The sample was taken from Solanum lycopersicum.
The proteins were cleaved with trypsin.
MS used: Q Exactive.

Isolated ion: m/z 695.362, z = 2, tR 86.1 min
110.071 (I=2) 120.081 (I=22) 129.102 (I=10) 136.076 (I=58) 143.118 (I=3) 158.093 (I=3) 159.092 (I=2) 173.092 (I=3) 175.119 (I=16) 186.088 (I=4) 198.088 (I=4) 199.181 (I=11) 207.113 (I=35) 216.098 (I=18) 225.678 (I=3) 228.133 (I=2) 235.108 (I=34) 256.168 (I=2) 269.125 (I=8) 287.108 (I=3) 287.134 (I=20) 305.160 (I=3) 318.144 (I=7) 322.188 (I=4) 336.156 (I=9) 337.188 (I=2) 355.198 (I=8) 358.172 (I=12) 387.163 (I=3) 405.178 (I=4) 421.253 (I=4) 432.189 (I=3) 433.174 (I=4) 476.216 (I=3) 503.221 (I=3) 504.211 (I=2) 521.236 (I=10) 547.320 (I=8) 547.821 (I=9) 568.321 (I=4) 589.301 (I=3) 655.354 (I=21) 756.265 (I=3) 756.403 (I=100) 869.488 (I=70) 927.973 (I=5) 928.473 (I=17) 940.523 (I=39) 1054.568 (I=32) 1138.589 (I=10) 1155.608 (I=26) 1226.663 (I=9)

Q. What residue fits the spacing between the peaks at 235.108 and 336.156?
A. The gap equals 101.048 and corresponds to threonine (T), which has a residue mass of 101.048.

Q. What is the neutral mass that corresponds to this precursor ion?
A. 1388.709 Da, the result of (m/z minus 1.00728) times 2.

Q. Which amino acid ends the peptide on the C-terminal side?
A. Arginine, i.e. R.

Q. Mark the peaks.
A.
* 175.119 = y(1)
* 322.188 = y(2)
* 421.253 = y(3)
* 568.321 = y(4)
* 655.354 = y(5)
* 756.403 = y(6)
* 869.488 = y(7)
* 940.523 = y(8)
* 1054.568 = y(9)
* 1155.608 = y(10)
* 1226.663 = y(11)
* 235.108 = b(2)
* 336.156 = b(3)
* 521.236 = b(5)
* 158.093 = y(1)-NH3
* 305.160 = y(2)-NH3
* 1138.589 = y(10)-NH3
* 318.144 = b(3)-H2O
* 432.189 = b(4)-H2O
* 433.174 = b(4)-NH3
* 503.221 = b(5)-H2O
* 504.211 = b(5)-NH3
* 207.113 = a(2)
* 173.092 = AT internal
* 186.088 = NA internal
* 198.088 = TN-H2O internal
* 216.098 = TN internal
* 269.125 = ATN-H2O internal
* 287.134 = ATN internal
* 358.172 = ATNA internal
* 120.081 = immonium F
* 136.076 = immonium Y

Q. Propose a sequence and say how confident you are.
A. YATNAITSFVFR
Est. probability: 0.99

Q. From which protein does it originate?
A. Aspartyl aminopeptidase (A0A3Q7FNP5), residues 387 to 398.